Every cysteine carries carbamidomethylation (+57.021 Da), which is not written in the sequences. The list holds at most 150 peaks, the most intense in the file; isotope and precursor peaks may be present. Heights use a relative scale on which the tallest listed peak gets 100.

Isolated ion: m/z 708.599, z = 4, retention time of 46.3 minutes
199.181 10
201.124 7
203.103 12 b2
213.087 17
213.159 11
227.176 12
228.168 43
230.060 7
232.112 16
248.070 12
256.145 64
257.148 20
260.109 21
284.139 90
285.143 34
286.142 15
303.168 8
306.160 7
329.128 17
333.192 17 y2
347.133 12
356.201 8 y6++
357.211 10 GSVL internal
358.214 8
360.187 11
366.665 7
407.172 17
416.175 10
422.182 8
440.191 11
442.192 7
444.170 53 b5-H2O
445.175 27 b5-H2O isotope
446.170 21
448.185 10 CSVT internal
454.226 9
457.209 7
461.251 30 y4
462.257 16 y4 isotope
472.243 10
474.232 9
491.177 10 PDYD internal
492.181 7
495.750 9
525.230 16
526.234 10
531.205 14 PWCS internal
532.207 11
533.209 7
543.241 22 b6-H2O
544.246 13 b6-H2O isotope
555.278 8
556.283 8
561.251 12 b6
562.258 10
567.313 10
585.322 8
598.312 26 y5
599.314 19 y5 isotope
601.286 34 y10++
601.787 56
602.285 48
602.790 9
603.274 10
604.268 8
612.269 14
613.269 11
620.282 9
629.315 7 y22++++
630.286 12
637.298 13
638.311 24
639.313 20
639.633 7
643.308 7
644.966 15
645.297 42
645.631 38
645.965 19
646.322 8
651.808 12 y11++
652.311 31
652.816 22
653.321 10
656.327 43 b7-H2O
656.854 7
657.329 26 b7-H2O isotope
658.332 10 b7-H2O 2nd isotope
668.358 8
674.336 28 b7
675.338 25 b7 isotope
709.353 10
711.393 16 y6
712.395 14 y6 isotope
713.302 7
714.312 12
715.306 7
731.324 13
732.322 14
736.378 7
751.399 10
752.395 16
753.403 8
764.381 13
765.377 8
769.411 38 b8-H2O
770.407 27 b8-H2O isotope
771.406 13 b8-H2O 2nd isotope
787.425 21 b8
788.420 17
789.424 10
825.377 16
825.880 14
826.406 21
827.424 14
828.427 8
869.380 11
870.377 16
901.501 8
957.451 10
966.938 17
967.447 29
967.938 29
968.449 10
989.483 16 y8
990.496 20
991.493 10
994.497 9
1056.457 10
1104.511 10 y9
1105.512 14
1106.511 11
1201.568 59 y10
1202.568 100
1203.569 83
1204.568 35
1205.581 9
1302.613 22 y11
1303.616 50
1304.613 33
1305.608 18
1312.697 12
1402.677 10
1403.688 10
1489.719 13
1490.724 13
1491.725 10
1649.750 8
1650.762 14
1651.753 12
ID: TTDGSVLLIPWCSVTPDYDLHGAWK, probability 99%
Chemical formula: C129H191N31O39S
Calculated monoisotopic mass: 2830.3636 Da
Intensity explained: 27%
Bonds covered: 13 of 24
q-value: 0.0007
Neutral mass: 2830.367 Da
Termini: one end was not made by the enzyme
Order taken from the database: G4-V6, I9-V14, Y18-D19, G22-A23, W24-K25

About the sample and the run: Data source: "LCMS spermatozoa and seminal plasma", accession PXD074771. The sample under study is from Equus caballus. Ejaculates separated into seminal plasma and sperm pellet; proteins digested and analysed by Vanquish nanoLC with Orbitrap Exploris 240 in DDA mode; Sequest HT search against horse UniProt proteome, 1% FDR. Recorded for this sample: material: seminal plasma. Proteolysis: trypsin. Fragmented using HCD.